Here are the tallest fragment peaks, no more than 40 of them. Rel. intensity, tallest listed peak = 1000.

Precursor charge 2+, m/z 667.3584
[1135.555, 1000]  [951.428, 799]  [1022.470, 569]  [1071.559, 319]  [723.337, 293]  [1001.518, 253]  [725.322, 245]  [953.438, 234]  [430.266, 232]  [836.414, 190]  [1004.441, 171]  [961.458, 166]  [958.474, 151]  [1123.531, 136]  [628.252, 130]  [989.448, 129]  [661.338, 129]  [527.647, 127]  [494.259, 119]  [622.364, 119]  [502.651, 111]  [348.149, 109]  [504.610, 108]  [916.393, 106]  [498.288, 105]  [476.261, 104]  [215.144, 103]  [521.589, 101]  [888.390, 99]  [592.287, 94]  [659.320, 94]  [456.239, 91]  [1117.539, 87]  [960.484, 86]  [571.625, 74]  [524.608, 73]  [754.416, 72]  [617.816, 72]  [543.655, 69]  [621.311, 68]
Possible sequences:
  VVLADINDSM(+15.99)LK, near certain
Modified residues: oxidation on M10
Chemical formula: C57H100N14O20S
Calculated mass: 1332.6959 Da
Error: +4.8 ppm
Explained intensity: 51%
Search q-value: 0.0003
Marked peaks: 1135.555 is y10, 951.428 is y8, 1022.470 is y9, 1071.559 is y10-CH4SO, 723.337 is y6, 836.414 is y7, 958.474 is y9-CH4SO, 494.259 is y4, 498.288 is b5, 1117.539 is y10-H2O, 617.816 is y11++

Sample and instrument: For digestion, trypsin was used. Mass spectrometer used: timsTOF Pro.